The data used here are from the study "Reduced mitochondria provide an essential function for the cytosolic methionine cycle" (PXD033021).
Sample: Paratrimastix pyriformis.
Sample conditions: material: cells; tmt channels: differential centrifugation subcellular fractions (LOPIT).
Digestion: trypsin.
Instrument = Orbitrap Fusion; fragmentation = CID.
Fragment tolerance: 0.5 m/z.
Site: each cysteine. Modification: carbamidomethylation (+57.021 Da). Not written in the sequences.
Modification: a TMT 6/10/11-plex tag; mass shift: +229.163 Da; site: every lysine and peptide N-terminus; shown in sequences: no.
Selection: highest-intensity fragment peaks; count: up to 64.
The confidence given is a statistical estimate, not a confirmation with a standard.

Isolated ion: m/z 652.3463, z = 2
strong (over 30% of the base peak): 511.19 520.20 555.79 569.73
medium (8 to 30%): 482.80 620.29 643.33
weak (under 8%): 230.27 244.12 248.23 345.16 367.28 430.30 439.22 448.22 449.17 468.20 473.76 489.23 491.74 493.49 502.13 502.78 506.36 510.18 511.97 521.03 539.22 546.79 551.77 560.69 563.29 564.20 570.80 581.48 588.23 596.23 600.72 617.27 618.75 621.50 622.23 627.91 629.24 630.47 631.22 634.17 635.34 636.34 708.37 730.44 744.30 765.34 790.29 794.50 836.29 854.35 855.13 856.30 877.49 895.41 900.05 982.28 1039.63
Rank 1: HTAGPTTSGVF
Confidence: confident, 99%
Chemical formula: C55[13C]4H91N14[15N]O18 | Calculated mass: 1302.6771 Da | Explained intensity: 59% | From protein: Narbonolide/10-deoxymethynolide synthase PikA1 (PAPYR_8948, A0ABQ8U9J5) | Residues: 1989-1999 | Observed mass: 1302.678 Da
Assigned peaks: 468.20: b2, 482.80: b8-H2O++, 511.19: a3, 520.20: b9++, 539.22: b3, 569.73: b10++, 596.23: b4, 643.33: prec-H2O++, 708.37: y7, 765.34: y8, 794.50: b6, 895.41: b7, 1039.63: b9